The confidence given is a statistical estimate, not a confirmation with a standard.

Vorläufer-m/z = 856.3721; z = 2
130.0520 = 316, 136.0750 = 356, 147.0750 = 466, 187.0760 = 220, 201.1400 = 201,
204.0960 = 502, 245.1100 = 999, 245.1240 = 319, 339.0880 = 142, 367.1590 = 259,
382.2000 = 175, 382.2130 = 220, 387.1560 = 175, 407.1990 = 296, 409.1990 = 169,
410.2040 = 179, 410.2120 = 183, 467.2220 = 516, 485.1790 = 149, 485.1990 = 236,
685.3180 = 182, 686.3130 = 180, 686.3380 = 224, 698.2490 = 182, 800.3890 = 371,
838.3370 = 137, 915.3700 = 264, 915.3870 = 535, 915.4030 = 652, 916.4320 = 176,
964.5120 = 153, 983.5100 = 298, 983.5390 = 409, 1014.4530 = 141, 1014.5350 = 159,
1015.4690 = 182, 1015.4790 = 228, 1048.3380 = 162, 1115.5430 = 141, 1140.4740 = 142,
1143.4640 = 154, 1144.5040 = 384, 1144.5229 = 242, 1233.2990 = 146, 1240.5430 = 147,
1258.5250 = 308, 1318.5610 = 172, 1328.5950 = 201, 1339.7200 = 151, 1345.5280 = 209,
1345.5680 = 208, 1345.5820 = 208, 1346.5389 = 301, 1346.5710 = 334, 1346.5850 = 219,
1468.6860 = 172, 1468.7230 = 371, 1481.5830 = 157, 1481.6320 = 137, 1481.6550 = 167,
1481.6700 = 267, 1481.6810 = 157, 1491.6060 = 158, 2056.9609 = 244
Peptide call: DDRWINDVEDSYGQ (prob. 0.99)
Modifications: none
Elemental formula: C72H102N20O29
Precursor error: +10.2 ppm
Explained intensity: 29%
Backbone bonds with an ion: 9 of 13
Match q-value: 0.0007
Organism: Homo sapiens
Precursor neutral mass: 1710.730 Da
Annotation:
  147.0750 y1
  204.0960 y2
  367.1590 y3
  698.2490 y6
  1481.6700 y12
  387.1560 b3
  686.3380 b5
  915.4030 b7
  1014.4530 b8
  1258.5250 b10
  1345.5680 b11
  130.0520 y1-NH3
  1240.5430 b10-H2O
  1491.6060 b12-NH3
  136.0750 imm(Y)
  1346.5710 b11 M+1

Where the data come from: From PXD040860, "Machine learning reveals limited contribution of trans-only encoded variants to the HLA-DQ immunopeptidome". The sample derives from Homo sapiens. HLA-DQ affinity purification with SPVL3 antibody from cell pellets, acid elution, offline C18 RP-HPLC fractionation at pH 2 (2-min fractions), with iRT peptides added; nanoLC C18 gradient, TripleTOF 5600, positive mode IDA with CID. Experimental condition: run type: fraction series; strain: IHW09084; material: HLA-homozygous B lymphoblastoid cells; medium: RPMI with 15% fetal bovine serum and sodium pyruvate; extract: HLA-DQ-bound peptides (SPVL3 antibody affinity eluate); fraction: RP-HPLC fraction 21. The peptides under study were measured in the absence of a protease digestion step. Acquisition instrument: TripleTOF 5600.